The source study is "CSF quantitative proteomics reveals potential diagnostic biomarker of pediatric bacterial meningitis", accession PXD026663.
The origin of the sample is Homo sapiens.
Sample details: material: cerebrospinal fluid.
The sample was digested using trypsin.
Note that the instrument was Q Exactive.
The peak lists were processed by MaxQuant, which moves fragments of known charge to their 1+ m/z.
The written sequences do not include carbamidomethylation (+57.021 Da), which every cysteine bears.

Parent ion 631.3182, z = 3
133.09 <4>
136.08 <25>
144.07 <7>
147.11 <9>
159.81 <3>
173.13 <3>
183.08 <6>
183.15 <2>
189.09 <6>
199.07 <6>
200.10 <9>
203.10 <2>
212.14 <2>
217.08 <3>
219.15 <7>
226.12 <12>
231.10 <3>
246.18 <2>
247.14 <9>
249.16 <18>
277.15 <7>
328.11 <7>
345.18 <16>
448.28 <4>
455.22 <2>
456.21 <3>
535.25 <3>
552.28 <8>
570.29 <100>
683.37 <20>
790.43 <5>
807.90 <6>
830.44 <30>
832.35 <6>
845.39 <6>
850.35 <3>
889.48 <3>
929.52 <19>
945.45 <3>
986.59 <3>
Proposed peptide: AQGFTEDTIVFLPQTD(-18.01)K (fair, 80%); AQGFTEDTIVFLPQT(-18.01)DK (speculative, 10%)
Localization is not certain.
Protein: Prostaglandin-H2 D-isomerase (PTGDS, P41222)
Residues: 169-185
Species: Homo sapiens
Measured neutral mass: 1890.933 Da
Identified fragments for the first candidate: {"y1": 147.11, "b2-17": 183.08, "internal DT-28": 189.09, "internal TD(-18.01)": 199.07, "b2": 200.10, "internal TE-28": 203.10, "internal DT": 217.08, "internal VF-28": 219.15, "y2-18": 226.12, "internal TE": 231.10, "internal VF": 247.14, "y3": 345.18, "y4-18": 455.22, "y4-17": 456.21, "y5-18": 552.28, "y5": 570.29, "y6": 683.37, "y7": 830.44, "b8-18": 832.35, "b8": 850.35, "y8": 929.52}